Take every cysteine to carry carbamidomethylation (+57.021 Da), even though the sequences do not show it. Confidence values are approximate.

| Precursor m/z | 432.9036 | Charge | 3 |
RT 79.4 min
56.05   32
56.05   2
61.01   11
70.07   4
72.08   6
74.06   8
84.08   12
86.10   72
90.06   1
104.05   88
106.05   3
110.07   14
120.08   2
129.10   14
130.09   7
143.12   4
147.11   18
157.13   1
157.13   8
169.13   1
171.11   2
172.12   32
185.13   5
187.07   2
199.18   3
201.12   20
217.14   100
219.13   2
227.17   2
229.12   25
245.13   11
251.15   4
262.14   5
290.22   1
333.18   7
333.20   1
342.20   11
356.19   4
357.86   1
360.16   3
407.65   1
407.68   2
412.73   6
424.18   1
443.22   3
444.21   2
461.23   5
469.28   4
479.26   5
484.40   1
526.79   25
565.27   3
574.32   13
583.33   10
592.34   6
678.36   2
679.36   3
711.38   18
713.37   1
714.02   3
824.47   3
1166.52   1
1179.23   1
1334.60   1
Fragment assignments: 74.06 [y1^2], 84.08 [imm K-NH3], 86.10 [imm L/I], 104.05 [imm M], 110.07 [imm H], 129.10 [y1-H2O], 130.09 [y1-NH3], 147.11 [y1], 187.07 [internal-AD], 199.18 [internal-LI-CO], 201.12 [internal-ID-CO], 217.14 [a2], 227.17 [internal-LI], 229.12 [internal-ID], 245.13 [b2], 251.15 [internal-IH], 262.14 [y2], 333.18 [y3], 342.20 [internal-IDL], 356.19 [y6^2], 360.16 [b3], 412.73 [y7^2], 443.22 [y4-H2O], 444.21 [y4-NH3], 461.23 [y4], 469.28 [y8^2], 479.26 [internal-DLIH], 526.79 [y9^2], 574.32 [y5], 583.33 [y10^2], 711.38 [y6], 824.47 [y7]
Ranking:
  MIDLIHLQADK, 99%
Calculated mass: 1295.6908 Da
Error: -1.4 ppm
Share of listed intensity explained: 78%
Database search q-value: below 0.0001
Protein's organism: Cryptococcus neoformans
Neutral mass: 1295.689 Da

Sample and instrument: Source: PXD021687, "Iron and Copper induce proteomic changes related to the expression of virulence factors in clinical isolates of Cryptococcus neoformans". Taxon: Cryptococcus neoformans VNI. Conditions of this sample: strain: clinical isolate 2807 (VNI); material: cytoplasmic protein extract of yeast cells; medium: minimal medium. enzyme=trypsin. Analysis was carried out on Q Exactive HF.